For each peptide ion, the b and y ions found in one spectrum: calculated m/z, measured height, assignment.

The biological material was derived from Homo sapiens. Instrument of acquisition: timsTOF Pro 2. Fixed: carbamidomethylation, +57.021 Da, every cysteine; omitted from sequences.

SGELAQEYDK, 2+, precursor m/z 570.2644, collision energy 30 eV
```text
(262.140, 20) (y2)
(274.103, 165) (b3)
(387.187, 191) (b4)
(425.203, 226) (y3)
(458.225, 122) (b5)
(554.246, 367) (y4)
(586.283, 46) (b6)
(682.304, 382) (y5)
(715.326, 56) (b7)
(753.341, 999) (y6)
(866.425, 267) (y7)
(995.468, 106) (y8)
(1052.490, 54) (y9)
```

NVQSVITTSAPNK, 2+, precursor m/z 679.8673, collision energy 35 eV
```text
(214.119, 653) (b2)
(261.156, 602) (y2)
(342.177, 500) (b3)
(358.208, 577) (y3)
(429.209, 538) (b4)
(429.246, 141) (y4)
(516.278, 743) (y5)
(528.278, 577) (b5)
(617.325, 128) (y6)
(641.362, 282) (b6)
(718.373, 999) (y7)
(742.409, 577) (b7)
(831.457, 525) (y8)
(930.525, 512) (y9)
(1017.557, 589) (y10)
(1145.616, 563) (y11)
```

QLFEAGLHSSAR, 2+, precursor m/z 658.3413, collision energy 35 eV
```text
(333.188, 999) (y3)
(389.218, 718) (b3)
(420.220, 515) (y4)
(557.279, 312) (y5)
(589.298, 749) (b5)
(646.320, 156) (b6)
(727.385, 515) (y7)
(798.422, 172) (y8)
(927.464, 187) (y9)
(1074.533, 187) (y10)
```

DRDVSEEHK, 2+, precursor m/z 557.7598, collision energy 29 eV
```text
(284.172, 854) (y2)
(387.162, 370) (b3)
(413.214, 564) (y3)
(486.231, 999) (b4)
(573.263, 467) (b5)
(629.289, 435) (y5)
(702.305, 177) (b6)
(831.348, 758) (b7)
(968.407, 516) (b8)
```

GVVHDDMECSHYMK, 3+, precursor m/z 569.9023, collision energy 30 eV
```text
(278.153, 484) (y2)
(333.157, 474) (y5²⁺)
(393.224, 999) (b4)
(413.173, 596) (y6²⁺)
(441.217, 686) (y3)
(442.184, 676) (b8²⁺)
(477.694, 494) (y7²⁺)
(508.251, 454) (b5)
(543.214, 605) (y8²⁺)
(578.276, 303) (y4)
(600.728, 464) (y9²⁺)
(623.278, 726) (b6)
(634.245, 949) (b11²⁺)
(658.241, 464) (y10²⁺)
(665.308, 818) (y5)
(715.777, 131) (b12²⁺)
(726.771, 535) (y11²⁺)
(754.319, 373) (b7)
(776.305, 717) (y12²⁺)
(781.297, 706) (b13²⁺)
(825.338, 969) (y6)
(883.361, 111) (b8)
(954.381, 242) (y7)
(1043.392, 323) (b9)
(1085.421, 212) (y8)
(1130.424, 242) (b10)
(1200.448, 121) (y9)
(1315.475, 232) (y10)
```

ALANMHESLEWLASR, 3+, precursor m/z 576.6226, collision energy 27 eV
```text
(256.166, 359) (b3)
(262.151, 623) (y2)
(333.188, 709) (y3)
(381.201, 470) (y6²⁺)
(446.272, 632) (y4)
(545.780, 307) (y9²⁺)
(548.758, 213) (b10²⁺)
(614.309, 504) (y10²⁺)
(632.352, 828) (y5)
(638.308, 418) (b6)
(641.798, 341) (b11²⁺)
(679.830, 845) (y11²⁺)
(698.340, 213) (b12²⁺)
(736.851, 239) (y12²⁺)
(761.394, 222) (y6)
(767.350, 213) (b7)
(772.370, 999) (y13²⁺)
(828.912, 94) (y14²⁺)
(854.383, 171) (b8)
(874.478, 461) (y7)
(961.510, 265) (y8)
(967.467, 393) (b9)
(1090.553, 367) (y9)
(1096.509, 188) (b10)
(1227.612, 290) (y10)
```